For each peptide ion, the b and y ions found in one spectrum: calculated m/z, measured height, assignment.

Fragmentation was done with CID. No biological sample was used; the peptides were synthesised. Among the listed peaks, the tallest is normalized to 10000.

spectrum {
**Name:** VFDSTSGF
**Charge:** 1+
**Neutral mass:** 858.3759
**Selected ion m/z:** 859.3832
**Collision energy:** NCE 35
# Mass;rel_int;ion
247.144;200;b2
310.140;700;y3
362.171;1400;b3
411.187;1100;y4
449.203;1801;b4
498.219;1700;y5
550.251;3799;b5
613.246;3799;y6
637.283;5801;b6
694.304;10000;b7
760.315;2700;y7
}

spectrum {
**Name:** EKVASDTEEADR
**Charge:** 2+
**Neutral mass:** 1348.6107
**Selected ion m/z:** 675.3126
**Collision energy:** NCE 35
# Mass;rel_int;ion
258.145;700;b2
290.146;300;y2
357.213;2400;b3
361.183;800;y3
428.250;800;b4
490.226;900;y4
497.210;600;y9^2
546.744;200;y10^2
588.257;300;b11^2
610.791;2500;y11^2
619.268;1100;y5
630.309;1200;b6
720.316;3401;y6
731.357;600;b7
835.343;2600;y7
860.400;400;b8
922.375;6299;y8
989.442;300;b9
993.412;10000;y9
1060.479;300;b10
1092.480;6499;y10
1175.506;1000;b11
}

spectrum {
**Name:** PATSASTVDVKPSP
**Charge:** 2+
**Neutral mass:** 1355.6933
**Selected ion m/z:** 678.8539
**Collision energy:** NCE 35
# Mass;rel_int;ion
203.103;200;y2
270.145;800;b3
300.155;3101;y3
357.177;400;b4
428.214;7100;b5
515.246;800;b6
527.319;7700;y5
529.280;300;b11^2
544.285;200;y11^2
577.806;700;b12^2
594.809;600;y12^2
616.294;900;b7
621.322;3301;b13^2
630.328;1300;y13^2
642.346;5200;y6
715.362;1400;b8
741.414;2300;y7
830.389;6499;b9
842.462;2100;y8
929.494;10000;y9
1000.531;1600;y10
1057.552;5200;b11
1087.563;1400;y11
1188.611;2300;y12
1241.637;1100;b13
1259.648;300;y13
}

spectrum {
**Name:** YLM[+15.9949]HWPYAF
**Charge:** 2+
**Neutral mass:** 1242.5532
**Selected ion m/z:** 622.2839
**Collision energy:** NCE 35
# Mass;rel_int;ion
237.123;1300;y2
277.155;300;b2
400.187;300;y3
422.694;300;b6^2
424.190;200;b3
484.210;100;y7^2
497.239;2100;y4
504.226;2100;b7^2
539.744;10000;b8^2
540.752;3999;y8^2
561.249;900;b4
683.319;600;y5
747.328;2400;b5
820.378;300;y6
844.381;500;b6
967.413;800;y7
1007.444;3501;b7
1078.481;2400;b8
}

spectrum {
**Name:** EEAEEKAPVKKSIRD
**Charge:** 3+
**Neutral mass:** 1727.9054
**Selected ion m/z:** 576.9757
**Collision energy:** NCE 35
# Mass;rel_int;ion
259.092;200;b2
309.682;600;y5^2
330.130;200;b3
373.730;400;y6^2
403.230;200;y3
471.790;900;y8^2
490.262;1600;y4
492.238;100;b9^2
507.309;1400;y9^2
571.356;10000;y10^2
618.357;1600;y5
620.333;300;b11^2
635.878;1500;y11^2
700.399;1000;y12^2
735.917;1600;y13^2
746.452;400;y6
942.573;200;y8
983.468;100;b9
}

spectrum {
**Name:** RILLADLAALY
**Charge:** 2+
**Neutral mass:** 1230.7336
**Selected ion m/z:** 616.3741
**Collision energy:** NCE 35
# Mass;rel_int;ion
295.165;600;y2
366.202;200;y3
433.777;900;b8^2
469.295;5098;b9^2
525.837;10000;b10^2
567.398;200;b5
795.509;300;b7
866.546;600;b8
937.583;4099;b9
1050.667;500;b10
}

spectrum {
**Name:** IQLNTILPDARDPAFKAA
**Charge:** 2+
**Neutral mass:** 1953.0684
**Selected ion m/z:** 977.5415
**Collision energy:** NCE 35
# Mass;rel_int;ion
289.187;200;y3
355.234;200;b3
436.255;400;y4
469.277;200;b4
507.293;200;y5
570.325;500;b5
604.345;4199;y6
683.409;1100;b6
719.372;200;y7
724.399;100;b13^2
743.407;200;y14^2
759.917;300;b14^2
796.493;900;b7
800.428;400;y15^2
833.452;600;b15^2
856.970;1400;y16^2
875.473;800;y8
893.545;200;b8
897.499;1200;b16^2
920.999;300;y17^2
933.018;8701;b17^2
946.510;5400;y9
1008.572;300;b9
1061.537;400;y10
1079.609;200;b10
1158.590;9502;y11
1235.711;500;b11
1271.674;4600;y12
1350.738;10000;b12
1384.758;1100;y13
1485.806;600;y14
1518.828;1000;b14
1599.849;400;y15
1665.896;1300;b15
1712.933;300;y16
}

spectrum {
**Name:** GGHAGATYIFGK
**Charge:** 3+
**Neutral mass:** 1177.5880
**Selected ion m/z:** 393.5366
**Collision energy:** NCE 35
# Mass;rel_int;ion
147.113;110;y1
176.105;220;y3^2
204.134;879;y2
226.106;110;b6^2
232.647;2747;y4^2
276.630;1648;b7^2
314.179;2966;y5^2
323.146;220;b4
351.203;10000;y3
358.162;2527;b8^2
364.703;1208;y6^2
380.168;110;b5
400.221;1208;y7^2
414.704;1978;b9^2
451.205;1318;b6
464.287;8682;y4
488.238;659;b10^2
516.749;110;b11^2
552.253;2087;b7
627.350;2966;y5
715.316;1758;b8
}